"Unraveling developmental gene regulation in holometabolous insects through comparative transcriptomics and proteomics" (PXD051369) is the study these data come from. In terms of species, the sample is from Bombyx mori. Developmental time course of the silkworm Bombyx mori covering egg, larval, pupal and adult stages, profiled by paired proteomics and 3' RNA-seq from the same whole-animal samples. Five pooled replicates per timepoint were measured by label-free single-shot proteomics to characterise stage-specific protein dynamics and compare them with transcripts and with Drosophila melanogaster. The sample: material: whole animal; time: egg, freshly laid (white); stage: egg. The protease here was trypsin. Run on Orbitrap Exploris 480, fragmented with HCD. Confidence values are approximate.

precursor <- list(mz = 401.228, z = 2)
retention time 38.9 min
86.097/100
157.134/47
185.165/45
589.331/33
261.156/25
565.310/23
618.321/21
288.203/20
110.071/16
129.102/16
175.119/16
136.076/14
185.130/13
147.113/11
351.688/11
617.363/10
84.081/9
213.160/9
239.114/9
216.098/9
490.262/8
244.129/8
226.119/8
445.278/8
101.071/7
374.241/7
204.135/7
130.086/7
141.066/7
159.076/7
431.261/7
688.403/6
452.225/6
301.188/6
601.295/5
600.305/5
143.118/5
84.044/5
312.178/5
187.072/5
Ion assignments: 147.113 = y1 | 204.135 = y2 | 374.241 = y4 | 445.278 = y5 | 187.072 = b2 | 129.102 = y1-H2O | 130.086 = y1-NH3 | 159.076 = a2 | 216.098 = a3 | 84.081 = K-NH3 immonium | 86.097 = L/I immonium
Proposed sequence: AN(+0.98)GLAAVGK [80%]
Observed mass: 800.441 Da